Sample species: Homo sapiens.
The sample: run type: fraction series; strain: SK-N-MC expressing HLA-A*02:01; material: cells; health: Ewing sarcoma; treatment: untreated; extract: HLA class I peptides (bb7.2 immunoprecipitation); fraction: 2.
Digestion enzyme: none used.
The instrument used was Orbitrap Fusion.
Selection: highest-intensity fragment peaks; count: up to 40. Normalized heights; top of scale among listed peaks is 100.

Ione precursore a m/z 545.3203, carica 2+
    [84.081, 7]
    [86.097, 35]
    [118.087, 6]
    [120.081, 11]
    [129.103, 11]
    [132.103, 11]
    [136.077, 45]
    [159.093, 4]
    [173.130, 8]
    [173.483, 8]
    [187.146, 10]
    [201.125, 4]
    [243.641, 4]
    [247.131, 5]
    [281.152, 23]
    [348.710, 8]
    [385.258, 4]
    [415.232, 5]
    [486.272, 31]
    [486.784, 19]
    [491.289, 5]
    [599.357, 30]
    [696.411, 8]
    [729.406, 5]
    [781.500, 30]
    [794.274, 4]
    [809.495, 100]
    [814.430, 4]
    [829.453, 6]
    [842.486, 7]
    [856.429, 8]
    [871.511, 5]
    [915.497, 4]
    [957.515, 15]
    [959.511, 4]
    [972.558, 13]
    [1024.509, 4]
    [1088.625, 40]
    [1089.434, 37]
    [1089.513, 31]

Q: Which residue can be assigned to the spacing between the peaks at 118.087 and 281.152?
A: The step is 163.065; tyrosine (Y) has residue mass 163.063 and matches it.

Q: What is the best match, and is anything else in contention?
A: {"RTLDLPIYV": "99%"}

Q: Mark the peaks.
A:
  118.087 y1 +V
  281.152 y2 +Y
  491.289 y4 +PI
  486.272 b4
  243.641 b4++
  599.357 b5 +L
  696.411 b6 +P
  348.710 b6++
  809.495 b7 +I
  972.558 b8 +Y
  486.784 b8++
  781.500 a7
  86.097 Imm-L/I
  136.077 Imm-Y

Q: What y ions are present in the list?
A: y1, y2 and y4.

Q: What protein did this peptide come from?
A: Coatomer subunit alpha (COPA, P53621), residues 562 to 570.

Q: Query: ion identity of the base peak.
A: The annotation at m/z 809.495 is b7, which stands for the first 7 residues (RTLDLPI), charge 1+.